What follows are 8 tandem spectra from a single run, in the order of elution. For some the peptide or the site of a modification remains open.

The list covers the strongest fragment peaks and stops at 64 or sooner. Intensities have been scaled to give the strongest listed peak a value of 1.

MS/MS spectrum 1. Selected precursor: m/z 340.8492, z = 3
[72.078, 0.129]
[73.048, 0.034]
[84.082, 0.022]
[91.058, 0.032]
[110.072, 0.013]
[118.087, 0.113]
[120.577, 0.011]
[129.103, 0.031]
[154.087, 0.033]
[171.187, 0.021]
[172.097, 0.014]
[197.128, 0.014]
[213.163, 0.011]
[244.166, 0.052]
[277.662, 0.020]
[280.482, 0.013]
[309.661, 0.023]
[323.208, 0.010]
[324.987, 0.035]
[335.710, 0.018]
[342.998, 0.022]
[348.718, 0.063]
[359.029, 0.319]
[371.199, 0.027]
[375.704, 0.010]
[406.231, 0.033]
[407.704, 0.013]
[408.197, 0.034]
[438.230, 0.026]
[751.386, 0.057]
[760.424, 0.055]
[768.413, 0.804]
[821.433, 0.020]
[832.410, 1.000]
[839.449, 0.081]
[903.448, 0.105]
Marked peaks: none made
Shortlist: no peptide assigned

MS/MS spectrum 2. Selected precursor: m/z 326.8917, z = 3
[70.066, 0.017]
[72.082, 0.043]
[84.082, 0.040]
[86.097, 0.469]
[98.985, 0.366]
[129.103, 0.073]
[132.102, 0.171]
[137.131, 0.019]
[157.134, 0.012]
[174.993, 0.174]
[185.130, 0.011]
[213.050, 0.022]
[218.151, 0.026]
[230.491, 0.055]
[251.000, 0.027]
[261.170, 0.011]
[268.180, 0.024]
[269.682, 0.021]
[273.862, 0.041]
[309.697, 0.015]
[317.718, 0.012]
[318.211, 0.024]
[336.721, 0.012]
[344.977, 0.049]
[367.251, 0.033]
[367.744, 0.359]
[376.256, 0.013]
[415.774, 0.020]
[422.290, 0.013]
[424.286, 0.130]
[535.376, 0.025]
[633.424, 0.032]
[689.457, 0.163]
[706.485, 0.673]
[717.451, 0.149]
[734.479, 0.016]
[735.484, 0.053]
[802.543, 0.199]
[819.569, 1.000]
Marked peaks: y(1)+ 132.102; b(4)++ 269.682; b(5)++ 318.211; b(6)+ 734.479; b(6)++ 367.744; b(7)++ 424.286; b(2)-NH3+ 268.180; b(4)-NH3++ 261.170; b(5)-NH3++ 309.697; b(6)-NH3+ 717.451; b(7)-NH3++ 415.774; a(6)+ 706.485; P immonium 70.066; V immonium 72.082; K-NH3 immonium 84.082; L/I immonium 86.097
Shortlist:
1) KRPRPVIL | highly likely, 85%
Mods: none
Formula: C45H83N15O9
Matched intensity: 47%
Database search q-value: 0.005
Species: Homo sapiens
Stretches of unproven order: K1-R4

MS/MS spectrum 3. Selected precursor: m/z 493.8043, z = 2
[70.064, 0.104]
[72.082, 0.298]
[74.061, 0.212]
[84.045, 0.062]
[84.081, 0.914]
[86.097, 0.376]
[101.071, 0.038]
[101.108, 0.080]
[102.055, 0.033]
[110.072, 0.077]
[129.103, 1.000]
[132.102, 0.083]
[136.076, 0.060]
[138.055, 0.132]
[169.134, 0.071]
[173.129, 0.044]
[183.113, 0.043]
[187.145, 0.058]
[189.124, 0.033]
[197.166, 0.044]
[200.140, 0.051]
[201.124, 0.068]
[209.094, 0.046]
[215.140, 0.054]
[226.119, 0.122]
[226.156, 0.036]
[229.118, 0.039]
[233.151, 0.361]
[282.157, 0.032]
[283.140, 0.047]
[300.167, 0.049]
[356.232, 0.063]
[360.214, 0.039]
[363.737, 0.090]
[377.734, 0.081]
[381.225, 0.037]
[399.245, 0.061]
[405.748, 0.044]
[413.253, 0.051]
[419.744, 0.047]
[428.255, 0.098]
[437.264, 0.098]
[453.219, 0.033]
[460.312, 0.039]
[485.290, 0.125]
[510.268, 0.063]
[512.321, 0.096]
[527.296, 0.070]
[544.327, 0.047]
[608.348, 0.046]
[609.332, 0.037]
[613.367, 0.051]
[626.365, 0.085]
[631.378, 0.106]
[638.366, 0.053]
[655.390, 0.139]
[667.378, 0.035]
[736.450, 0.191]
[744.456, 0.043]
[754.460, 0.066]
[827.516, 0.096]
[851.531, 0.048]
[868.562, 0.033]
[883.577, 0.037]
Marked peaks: y(1)+ 132.102; y(2)+ 233.151; y(4)+ 460.312; y(6)+ 631.378; y(7)+ 744.456; b(3)+ 356.232; b(4)+ 413.253; b(5)+ 527.296; b(6)+ 655.390; b(7)+ 754.460; b(7)++ 377.734; b(8)++ 428.255; y(2)-H2O+ 215.140; y(6)-H2O+ 613.367; b(2)-NH3+ 226.119; b(5)-NH3+ 510.268; b(6)-NH3+ 638.366; b(7)-H2O+ 736.450; b(8)-NH3++ 419.744; a(1)+ 101.108; parent-NH3++ 485.290; internal GNK 300.167; V immonium 72.082; T immonium 74.061; K-NH3 immonium 84.081; L/I immonium 86.097
Shortlist:
1) KNIGNKVTL | almost certain, 99%
Mods: none
Formula: C43H79N13O13
Matched intensity: 55%
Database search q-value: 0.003
Species: Homo sapiens
Stretches of unproven order: K1-N2

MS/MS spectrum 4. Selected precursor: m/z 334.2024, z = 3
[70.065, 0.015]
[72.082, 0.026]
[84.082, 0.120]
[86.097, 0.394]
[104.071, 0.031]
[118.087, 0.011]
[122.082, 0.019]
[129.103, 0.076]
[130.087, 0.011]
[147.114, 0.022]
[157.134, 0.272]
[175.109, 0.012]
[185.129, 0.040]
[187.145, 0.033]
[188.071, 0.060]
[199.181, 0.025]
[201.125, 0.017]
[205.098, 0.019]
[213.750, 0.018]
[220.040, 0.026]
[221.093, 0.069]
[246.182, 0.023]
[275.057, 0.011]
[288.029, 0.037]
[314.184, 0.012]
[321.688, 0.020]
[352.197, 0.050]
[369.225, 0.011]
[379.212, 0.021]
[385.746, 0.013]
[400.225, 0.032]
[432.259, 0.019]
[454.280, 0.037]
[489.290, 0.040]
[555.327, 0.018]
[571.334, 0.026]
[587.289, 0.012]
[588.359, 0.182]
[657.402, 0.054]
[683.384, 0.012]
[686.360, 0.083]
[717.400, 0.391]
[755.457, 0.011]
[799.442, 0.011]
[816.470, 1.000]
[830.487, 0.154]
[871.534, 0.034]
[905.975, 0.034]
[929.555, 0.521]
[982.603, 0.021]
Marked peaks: y(1)+ 118.087; y(2)+ 175.109; y(4)+ 432.259; y(5)+ 588.359; y(6)++ 352.197; y(7)+ 816.470; y(8)+ 929.555; b(2)+ 185.129; y(3)-NH3+ 314.184; y(5)-NH3+ 571.334; y(6)-NH3+ 686.360; y(7)-NH3+ 799.442; y(7)-NH3++ 400.225; a(2)+ 157.134; V immonium 72.082; L/I immonium 86.097
Shortlist:
1) ALLDRTRGV | almost certain, 99%
Mods: none
Formula: C42H77N15O13
Matched intensity: 64%
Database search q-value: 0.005
Species: Homo sapiens
Stretches of unproven order: T6-R7

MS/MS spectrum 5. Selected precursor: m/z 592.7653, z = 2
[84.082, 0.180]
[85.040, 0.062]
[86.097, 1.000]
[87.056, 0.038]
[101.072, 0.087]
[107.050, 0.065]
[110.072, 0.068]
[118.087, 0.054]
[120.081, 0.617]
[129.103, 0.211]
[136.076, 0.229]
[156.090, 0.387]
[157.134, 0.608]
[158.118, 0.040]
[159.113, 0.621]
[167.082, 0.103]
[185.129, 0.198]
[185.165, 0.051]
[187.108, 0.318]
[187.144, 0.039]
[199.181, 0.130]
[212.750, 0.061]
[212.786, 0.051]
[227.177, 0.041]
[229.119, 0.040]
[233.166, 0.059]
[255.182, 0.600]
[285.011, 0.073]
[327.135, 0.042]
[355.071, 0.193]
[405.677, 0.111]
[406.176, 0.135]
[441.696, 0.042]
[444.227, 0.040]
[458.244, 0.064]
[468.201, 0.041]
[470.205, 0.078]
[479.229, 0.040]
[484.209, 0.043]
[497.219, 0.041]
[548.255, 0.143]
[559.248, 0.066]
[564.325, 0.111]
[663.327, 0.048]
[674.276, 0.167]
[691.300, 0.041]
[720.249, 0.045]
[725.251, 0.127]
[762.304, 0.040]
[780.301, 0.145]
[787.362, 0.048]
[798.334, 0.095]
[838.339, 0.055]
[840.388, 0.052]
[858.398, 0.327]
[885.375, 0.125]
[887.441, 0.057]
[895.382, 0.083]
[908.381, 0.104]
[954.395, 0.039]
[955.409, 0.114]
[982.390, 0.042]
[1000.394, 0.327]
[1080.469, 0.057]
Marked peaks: none made
Shortlist: unidentified

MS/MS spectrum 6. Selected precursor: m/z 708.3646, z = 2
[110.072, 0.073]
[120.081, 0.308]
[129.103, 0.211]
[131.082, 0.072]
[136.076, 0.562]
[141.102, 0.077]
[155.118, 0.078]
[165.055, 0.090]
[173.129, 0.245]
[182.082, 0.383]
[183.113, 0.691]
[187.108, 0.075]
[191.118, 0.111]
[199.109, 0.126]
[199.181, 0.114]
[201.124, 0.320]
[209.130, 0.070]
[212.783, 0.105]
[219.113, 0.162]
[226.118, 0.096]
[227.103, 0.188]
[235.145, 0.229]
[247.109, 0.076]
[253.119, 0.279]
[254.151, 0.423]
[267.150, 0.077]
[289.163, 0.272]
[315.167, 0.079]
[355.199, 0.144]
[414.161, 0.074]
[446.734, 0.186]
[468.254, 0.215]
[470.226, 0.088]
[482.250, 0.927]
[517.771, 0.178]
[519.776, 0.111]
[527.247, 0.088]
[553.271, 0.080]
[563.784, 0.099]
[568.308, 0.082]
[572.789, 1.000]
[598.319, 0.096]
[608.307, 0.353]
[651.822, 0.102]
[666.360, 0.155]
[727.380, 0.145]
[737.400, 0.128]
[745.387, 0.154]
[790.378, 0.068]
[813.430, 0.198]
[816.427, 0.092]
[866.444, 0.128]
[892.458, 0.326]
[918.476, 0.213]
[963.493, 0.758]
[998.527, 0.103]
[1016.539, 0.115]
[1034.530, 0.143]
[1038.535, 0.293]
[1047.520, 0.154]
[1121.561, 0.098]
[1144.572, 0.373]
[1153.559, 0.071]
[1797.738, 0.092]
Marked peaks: y(1)+ 182.082; y(2)+ 253.119; y(6)+ 790.378; y(7)+ 918.476; y(8)+ 1047.520; y(9)+ 1144.572; y(9)++ 572.789; y(10)++ 608.307; y(11)++ 651.822; b(2)+ 201.124; b(9)+ 1016.539; y(9)-H2O++ 563.784; b(2)-H2O+ 183.113; b(3)-H2O+ 254.151; b(9)-H2O+ 998.527; a(2)+ 173.129; internal FA-CO 191.118; internal PE-CO 199.109; internal FA 219.113; internal PE 227.103; internal PEK 355.199; internal PEKD 470.226; internal PEKDK 598.319; internal PEKDKF 745.387; F immonium 120.081; Y immonium 136.076
Shortlist:
1) LSAPEKDKFFAY | almost certain, 99%
Mods: none
Formula: C68H98N14O19
Matched intensity: 52%
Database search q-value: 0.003
Species: Homo sapiens
Stretches of unproven order: D7-F9

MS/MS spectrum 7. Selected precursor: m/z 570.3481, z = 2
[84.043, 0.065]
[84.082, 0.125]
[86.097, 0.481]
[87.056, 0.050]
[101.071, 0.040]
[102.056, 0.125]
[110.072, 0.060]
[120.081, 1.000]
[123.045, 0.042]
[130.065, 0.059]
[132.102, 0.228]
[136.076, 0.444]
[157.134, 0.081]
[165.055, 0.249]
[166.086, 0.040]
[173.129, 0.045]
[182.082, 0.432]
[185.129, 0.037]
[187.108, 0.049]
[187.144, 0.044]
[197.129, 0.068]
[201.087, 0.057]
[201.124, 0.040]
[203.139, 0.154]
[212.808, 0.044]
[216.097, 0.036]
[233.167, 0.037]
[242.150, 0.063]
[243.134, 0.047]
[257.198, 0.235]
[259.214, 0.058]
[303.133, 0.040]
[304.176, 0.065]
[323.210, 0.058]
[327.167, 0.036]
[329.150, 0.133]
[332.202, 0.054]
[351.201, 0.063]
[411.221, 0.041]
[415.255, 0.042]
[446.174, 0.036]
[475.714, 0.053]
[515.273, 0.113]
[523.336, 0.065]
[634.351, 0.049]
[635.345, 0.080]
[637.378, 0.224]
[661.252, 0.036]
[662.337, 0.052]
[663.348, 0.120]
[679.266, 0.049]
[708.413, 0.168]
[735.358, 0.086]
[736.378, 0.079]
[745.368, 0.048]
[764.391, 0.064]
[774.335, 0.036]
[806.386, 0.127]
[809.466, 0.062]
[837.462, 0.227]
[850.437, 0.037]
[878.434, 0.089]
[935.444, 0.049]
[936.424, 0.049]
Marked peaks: none made
Shortlist: none found

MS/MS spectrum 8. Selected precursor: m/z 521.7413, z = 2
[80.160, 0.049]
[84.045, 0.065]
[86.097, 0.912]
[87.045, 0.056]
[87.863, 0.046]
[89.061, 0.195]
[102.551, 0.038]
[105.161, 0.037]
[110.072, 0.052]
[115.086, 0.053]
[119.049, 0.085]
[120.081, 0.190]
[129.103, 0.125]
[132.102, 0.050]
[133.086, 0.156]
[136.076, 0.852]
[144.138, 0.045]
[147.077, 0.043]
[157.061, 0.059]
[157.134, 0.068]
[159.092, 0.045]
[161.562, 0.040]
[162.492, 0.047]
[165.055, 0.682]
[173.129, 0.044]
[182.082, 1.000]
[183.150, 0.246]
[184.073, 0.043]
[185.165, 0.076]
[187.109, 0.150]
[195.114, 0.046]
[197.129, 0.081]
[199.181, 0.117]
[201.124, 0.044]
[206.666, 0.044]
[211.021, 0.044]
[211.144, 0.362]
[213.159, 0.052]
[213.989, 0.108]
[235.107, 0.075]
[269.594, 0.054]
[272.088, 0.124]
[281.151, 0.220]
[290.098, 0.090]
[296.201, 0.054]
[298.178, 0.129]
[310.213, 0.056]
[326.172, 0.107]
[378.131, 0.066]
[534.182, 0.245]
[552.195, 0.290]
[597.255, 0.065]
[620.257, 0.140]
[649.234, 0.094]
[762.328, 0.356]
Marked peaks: y(1)+ 182.082; y(2)+ 281.151; b(3)+ 290.098; b(5)+ 552.195; b(6)+ 649.234; b(7)+ 762.328; b(2)-H2O+ 157.061; b(3)-H2O+ 272.088; b(5)-H2O+ 534.182; a(2)+ 147.077; internal PL-CO 183.150; internal LV-CO 185.165; internal PL 211.144; internal LV 213.159; internal PLV 310.213; internal DPL 326.172; internal DFD 378.131; L/I immonium 86.097; F immonium 120.081; Y immonium 136.076
Shortlist:
1) SSDFDPLVY | highly likely, 90%
Mods: none
Formula: C48H67N9O17
Matched intensity: 63%
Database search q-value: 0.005
Species: Homo sapiens
Stretches of unproven order: S1-D3, F4-D5

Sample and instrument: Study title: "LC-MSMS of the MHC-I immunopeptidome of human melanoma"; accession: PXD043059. Species: Homo sapiens. No protease was added before measurement. Measurements were performed with orbitrap as the instrument.